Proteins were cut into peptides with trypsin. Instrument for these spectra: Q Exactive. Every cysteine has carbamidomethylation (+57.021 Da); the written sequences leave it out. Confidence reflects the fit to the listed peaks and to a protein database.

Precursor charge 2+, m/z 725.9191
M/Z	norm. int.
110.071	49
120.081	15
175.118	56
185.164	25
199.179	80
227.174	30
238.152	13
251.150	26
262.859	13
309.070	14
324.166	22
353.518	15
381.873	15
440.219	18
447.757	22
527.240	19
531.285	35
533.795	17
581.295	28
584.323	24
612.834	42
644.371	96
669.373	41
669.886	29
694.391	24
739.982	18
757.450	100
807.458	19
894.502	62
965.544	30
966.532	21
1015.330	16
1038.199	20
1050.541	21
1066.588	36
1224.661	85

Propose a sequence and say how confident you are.
ILGTTAHIIVQER (near certain, 99%)

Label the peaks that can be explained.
[(110.07, "imm H"), (175.12, "y1"), (199.18, "a2"), (227.17, "b2"), (251.15, "internal HI"), (447.76, "y7^2"), (531.29, "y4"), (533.80, "y9^2"), (584.32, "y10^2"), (612.83, "y11^2"), (644.37, "y5"), (669.37, "y12^2"), (694.39, "b7"), (757.45, "y6"), (807.46, "b8"), (894.50, "y7"), (965.54, "y8"), (1066.59, "y9"), (1224.66, "y11")]

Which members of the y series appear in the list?
y1, y4, y5, y6, y7, y8, y9, y10, y11 and y12.